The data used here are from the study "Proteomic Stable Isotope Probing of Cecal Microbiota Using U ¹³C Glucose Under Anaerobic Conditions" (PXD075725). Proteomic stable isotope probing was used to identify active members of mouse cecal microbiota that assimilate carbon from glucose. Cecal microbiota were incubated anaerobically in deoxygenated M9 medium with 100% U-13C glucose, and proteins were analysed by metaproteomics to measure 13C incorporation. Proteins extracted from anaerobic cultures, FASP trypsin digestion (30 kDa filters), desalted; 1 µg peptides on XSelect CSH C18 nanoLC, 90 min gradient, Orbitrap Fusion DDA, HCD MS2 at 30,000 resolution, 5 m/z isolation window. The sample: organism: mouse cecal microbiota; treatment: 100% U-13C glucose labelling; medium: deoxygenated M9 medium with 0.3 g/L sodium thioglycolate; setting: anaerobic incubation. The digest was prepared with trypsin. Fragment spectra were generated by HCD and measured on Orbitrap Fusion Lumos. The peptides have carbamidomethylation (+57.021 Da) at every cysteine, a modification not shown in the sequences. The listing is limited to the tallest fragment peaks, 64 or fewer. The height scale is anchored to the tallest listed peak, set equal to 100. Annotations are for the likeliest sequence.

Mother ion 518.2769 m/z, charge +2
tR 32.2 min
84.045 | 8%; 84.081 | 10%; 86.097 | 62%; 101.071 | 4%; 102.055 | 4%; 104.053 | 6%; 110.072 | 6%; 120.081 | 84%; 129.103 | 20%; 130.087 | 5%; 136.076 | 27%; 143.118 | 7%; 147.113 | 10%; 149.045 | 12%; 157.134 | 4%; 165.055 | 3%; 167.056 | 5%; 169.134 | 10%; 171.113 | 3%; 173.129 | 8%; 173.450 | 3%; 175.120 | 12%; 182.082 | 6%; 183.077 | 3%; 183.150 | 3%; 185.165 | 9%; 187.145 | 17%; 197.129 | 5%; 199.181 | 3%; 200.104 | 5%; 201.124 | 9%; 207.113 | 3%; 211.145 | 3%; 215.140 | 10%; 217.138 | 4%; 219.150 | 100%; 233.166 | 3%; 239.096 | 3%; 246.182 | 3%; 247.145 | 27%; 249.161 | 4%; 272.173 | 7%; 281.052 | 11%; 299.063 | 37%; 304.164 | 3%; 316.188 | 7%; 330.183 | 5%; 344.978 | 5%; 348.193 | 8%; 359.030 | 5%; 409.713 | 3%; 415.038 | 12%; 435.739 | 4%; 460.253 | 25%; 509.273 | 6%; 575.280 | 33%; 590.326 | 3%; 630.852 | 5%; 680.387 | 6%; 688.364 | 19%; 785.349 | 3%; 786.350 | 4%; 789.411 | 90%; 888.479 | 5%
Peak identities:
84.045,imm. E-H2O
86.097,imm. L/I
102.055,imm. E
120.081,imm. F
173.129,internal-VT-CO
175.120,y1
187.145,internal-TL-CO
197.129,internal-TL-H2O
201.124,internal-VT
215.140,internal-TL
219.150,a2
247.145,b2
304.164,y2
330.183,b3-H2O
348.193,b3
435.739,y8-H2O++
460.253,y4
509.273,prec-H2O++
575.280,y5
688.364,y6
789.411,y7
888.479,y8
Best hit: FVTLDGVER
Chance of being right: 0.99
Mods: none; Calculated mass: 1034.5397 Da; Intensity explained: 65%; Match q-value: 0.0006; Neutral mass: 1034.539 Da; Stretches of unproven order: G6-V7